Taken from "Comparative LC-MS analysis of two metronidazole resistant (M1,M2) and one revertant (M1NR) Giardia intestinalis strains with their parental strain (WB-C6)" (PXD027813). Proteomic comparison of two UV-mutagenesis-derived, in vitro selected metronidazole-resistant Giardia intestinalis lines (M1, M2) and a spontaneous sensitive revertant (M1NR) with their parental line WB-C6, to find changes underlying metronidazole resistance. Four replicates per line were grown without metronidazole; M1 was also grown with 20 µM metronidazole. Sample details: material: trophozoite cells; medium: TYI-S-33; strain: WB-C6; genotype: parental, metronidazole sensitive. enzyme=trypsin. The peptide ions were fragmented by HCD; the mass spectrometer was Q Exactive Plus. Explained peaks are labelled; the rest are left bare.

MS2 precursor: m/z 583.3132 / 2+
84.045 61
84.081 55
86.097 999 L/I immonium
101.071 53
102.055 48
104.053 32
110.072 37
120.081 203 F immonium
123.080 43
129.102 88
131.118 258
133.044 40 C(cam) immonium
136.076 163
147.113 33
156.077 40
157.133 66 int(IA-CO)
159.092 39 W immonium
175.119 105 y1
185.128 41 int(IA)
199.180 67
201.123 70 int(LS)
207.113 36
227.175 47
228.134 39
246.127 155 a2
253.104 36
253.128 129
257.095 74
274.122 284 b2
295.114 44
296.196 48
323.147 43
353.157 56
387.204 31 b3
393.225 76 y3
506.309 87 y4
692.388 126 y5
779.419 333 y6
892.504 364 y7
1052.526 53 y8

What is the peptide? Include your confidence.
LC(+57.02)LSWIAFR
Probability: 99%

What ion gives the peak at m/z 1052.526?
m/z 1052.526 = y8; the last 8 residues (CLSWIAFR), charge 1+.

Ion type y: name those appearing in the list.
y1, y3, y4, y5, y6, y7 and y8.

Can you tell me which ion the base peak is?
It is L/I immonium at m/z 86.097: the immonium ion of leucine or isoleucine.

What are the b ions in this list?
b2 and b3.